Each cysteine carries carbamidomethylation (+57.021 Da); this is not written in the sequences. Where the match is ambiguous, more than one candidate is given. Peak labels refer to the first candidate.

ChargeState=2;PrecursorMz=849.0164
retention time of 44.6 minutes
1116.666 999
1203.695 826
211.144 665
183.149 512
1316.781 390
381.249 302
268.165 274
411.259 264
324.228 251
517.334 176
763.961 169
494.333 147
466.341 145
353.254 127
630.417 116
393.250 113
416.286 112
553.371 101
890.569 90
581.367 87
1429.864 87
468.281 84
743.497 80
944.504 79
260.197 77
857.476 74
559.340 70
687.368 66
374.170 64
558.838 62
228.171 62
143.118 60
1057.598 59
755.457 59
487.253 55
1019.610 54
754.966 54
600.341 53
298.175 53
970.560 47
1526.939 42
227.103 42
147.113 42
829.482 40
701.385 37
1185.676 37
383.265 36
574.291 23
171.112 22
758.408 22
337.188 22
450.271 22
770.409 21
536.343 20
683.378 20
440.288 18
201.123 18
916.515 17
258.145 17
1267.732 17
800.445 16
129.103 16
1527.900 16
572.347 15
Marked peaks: 147.113 (y1 +K), 260.197 (y2 +L), 416.286 (y4 +GV), 517.334 (y5 +T), 630.417 (y6 +L), 743.497 (y7 +L), 890.569 (y8 +F), 1019.610 (y9 +E), 1116.666 (y10 +P), 558.838 (y10++), 1203.695 (y11 +S), 1316.781 (y12 +L), 1429.864 (y13 +L), 763.961 (y14++ +P), 171.112 (b2 +GL), 268.165 (b3 +P), 381.249 (b4 +L), 494.333 (b5 +L), 581.367 (b6 +S), 129.103 (y1-H2O), 1185.676 (y11-H2O), 143.118 (a2), 353.254 (a4), 466.341 (a5), 553.371 (a6), 183.149 (int(LP-CO)), 201.123 (int(LS)), 211.144 (int(LP)), 227.103 (int(PE)), 258.145 (int(TGV)), 298.175 (int(LSP)), 324.228 (int(LPL)), 374.170 (int(PEF)), 411.259 (int(PLLS)), 487.253 (int(PEFL)), 600.341 (int(PEFLL)), 701.385 (int(PEFLLT)), 559.340 (y10++ 13C)
Ranked matches:
1. GLPLLSPEFLLTGVLK, probability 0.99
PTMs: none; Formula: C82H137N17O21; Precursor mass error: +0.4 ppm; Explained intensity: 86%; Bond coverage: 13 of 15; Protein: Mediator of DNA damage checkpoint protein 1 (MDC1, Q14676); Position in protein: 2056-2071; Measured neutral mass: 1696.018 Da; Residues whose order the peaks leave open: G1-L2, G13-V14

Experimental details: organism=Homo sapiens. Conditions of this sample: run type: fraction series; strain: Hep3B; material: cells; health: hepatocellular carcinoma; method: Q Exactive, data-dependent LC-MS/MS; fraction: fraction 22. The peptide ions were fragmented by HCD.